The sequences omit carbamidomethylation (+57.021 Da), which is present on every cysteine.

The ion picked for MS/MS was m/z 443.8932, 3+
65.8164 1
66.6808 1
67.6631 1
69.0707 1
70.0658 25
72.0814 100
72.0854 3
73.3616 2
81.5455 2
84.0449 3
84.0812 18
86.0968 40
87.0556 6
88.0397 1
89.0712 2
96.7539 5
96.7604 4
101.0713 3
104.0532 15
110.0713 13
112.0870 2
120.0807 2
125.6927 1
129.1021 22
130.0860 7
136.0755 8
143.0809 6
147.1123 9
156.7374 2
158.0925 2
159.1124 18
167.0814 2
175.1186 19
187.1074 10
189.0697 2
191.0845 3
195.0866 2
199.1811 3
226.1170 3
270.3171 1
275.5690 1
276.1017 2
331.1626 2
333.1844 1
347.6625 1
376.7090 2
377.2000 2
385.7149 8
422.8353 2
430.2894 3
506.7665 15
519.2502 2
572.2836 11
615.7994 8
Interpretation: VSMGANPQDVRR (prob. 0.95)
Modifications: none; Monoisotopic mass: 1328.6619 Da; Precursor mass error: -3.1 ppm; Backbone bonds with an ion: 6 of 11; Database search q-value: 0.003; Residues the ladder does not order: G4-N6, P7-D9, V10-R11
Peak assignments: [(70.0658, "imm. P"), (72.0814, "imm. V"), (84.0449, "imm. Q-NH3"), (87.0556, "imm. N"), (88.0397, "imm. D"), (101.0713, "imm. Q"), (104.0532, "imm. M"), (112.0870, "imm. R-NH3"), (158.0925, "y1-NH3"), (159.1124, "a2"), (175.1186, "y1"), (187.1074, "b2"), (189.0697, "int MG"), (226.1170, "int PQ"), (276.1017, "int SMG"), (376.7090, "y6-H2O^2+"), (377.2000, "y6-NH3^2+"), (385.7149, "y6^2+"), (430.2894, "y3"), (506.7665, "y9^2+"), (572.2836, "y10^2+"), (615.7994, "y11^2+")]

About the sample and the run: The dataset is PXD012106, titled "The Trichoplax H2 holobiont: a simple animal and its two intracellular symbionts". Sample source (organism): Trichoplax sp. H2. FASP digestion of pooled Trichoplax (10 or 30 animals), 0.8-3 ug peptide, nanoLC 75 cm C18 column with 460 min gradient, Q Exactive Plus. Recorded for this sample: material: whole animals. Protease: trypsin. Ion dissociation was performed by HCD.